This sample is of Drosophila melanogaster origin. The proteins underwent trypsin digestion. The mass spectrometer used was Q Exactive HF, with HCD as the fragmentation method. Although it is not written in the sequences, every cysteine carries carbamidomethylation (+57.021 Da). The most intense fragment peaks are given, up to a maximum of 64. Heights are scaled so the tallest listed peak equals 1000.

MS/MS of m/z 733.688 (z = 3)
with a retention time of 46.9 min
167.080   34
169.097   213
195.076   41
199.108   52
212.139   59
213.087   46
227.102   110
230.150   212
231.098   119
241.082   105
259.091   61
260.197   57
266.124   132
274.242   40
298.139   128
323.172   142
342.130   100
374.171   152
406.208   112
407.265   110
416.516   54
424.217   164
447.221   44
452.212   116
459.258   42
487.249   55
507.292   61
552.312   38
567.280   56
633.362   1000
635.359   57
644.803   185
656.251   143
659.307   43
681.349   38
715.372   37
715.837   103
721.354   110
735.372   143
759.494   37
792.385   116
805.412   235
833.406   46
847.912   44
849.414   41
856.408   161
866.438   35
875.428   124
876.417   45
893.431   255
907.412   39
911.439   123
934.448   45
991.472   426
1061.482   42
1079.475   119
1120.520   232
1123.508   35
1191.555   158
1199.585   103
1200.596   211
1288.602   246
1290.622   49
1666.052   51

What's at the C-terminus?
Lysine, written K.

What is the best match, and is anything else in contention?
EETKPPQTPAEGEGDPEFIK
Confidence in the match: 99%
Alternative assignments: none in contention

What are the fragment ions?
169.097 int. PA | 199.108 int. TP | 212.139 int. TK-H2O | 213.087 int. DP | 227.102 int. PE | 230.150 int. TK | 231.098 a2 | 241.082 b2-H2O | 259.091 b2 | 260.197 y2 | 298.139 int. PAE | 323.172 int. PPQ | 342.130 b3-H2O | 374.171 int. PEF | 407.265 y3 | 424.217 int. PPQT | 447.221 b8-H2O 2+ | 567.280 b5-H2O | 633.362 y5 | 644.803 y12 2+ | 792.385 b7-H2O | 805.412 y7 | 847.912 y16-NH3 2+ | 856.408 y16 2+ | 893.431 b8-H2O | 911.439 b8 | 934.448 y8 | 991.472 y9 | 1120.520 y10 | 1191.555 y11 | 1288.602 y12